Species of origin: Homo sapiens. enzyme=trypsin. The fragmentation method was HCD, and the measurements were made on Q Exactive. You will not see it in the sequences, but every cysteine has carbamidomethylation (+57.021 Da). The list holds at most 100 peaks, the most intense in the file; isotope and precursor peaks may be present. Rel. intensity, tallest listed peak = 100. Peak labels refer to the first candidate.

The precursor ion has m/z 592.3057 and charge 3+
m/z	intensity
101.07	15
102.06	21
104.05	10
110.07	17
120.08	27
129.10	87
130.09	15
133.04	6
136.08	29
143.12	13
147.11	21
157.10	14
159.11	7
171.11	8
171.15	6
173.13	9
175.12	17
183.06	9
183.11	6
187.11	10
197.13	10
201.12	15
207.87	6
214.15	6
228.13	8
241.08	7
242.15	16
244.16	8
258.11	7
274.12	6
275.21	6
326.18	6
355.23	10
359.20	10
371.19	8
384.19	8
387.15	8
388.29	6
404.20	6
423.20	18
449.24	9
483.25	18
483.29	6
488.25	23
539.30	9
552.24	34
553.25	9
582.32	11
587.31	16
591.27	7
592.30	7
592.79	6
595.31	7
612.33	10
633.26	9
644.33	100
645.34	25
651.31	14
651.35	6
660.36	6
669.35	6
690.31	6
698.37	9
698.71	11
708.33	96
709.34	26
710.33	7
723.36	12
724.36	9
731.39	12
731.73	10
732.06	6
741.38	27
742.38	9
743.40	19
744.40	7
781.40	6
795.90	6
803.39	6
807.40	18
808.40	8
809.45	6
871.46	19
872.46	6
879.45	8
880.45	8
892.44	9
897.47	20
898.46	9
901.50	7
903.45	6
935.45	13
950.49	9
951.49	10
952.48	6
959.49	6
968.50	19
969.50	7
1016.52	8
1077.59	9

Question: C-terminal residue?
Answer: Residue: arginine (R).

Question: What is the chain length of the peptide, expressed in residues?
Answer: Number of residues: 16.

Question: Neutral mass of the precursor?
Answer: The expression (m/z − 1.00728) × 3 evaluates to 1773.895 Da.

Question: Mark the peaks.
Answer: y1 +R = 175.12, y3 +TM(ox) = 423.20, y4 +E = 552.24, y5 +V = 651.31, y6 +G = 708.33, y7 +V = 807.40, y7(2+) = 404.20, y9 +GA = 935.45, b2 +QL = 242.15, b3 +L = 355.23, b4 +Q = 483.29, b5 +E = 612.33, b6 +E = 741.38, b8 +VG = 897.47, b9 +A = 968.50, y3-64 = 359.20, y4-64 = 488.25, y5-64 = 587.31, y6-64 = 644.33, y7-64 = 743.40, y9-64 = 871.46, y10-18 = 1016.52, b5-17 = 595.31, b6-18 = 723.36, b6-17 = 724.36, b8-18 = 879.45, b9-18 = 950.49, a1 = 101.07, a2 = 214.15, internal-VGA = 228.13, internal-LQE = 371.19, internal-QEE = 387.15, imm E = 102.06, imm M = 104.05, y4 13C = 553.25, y6-64 13C = 645.34, y6 13C = 709.34, y6 13C2 = 710.33, b6 13C = 742.38, y7-64 13C = 744.40, y7 13C = 808.40, y9-64 13C = 872.46, b8-18 13C = 880.45, b8 13C = 898.46, b9-18 13C = 951.49, b9 13C = 969.50

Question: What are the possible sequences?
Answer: QLLQEEVGAVGVETM(ox)R
Confidence: secure

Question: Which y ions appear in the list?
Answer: y1, y3, y4, y5, y6, y7 and y9.

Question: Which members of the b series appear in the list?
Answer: b2, b3, b4, b5, b6, b8 and b9.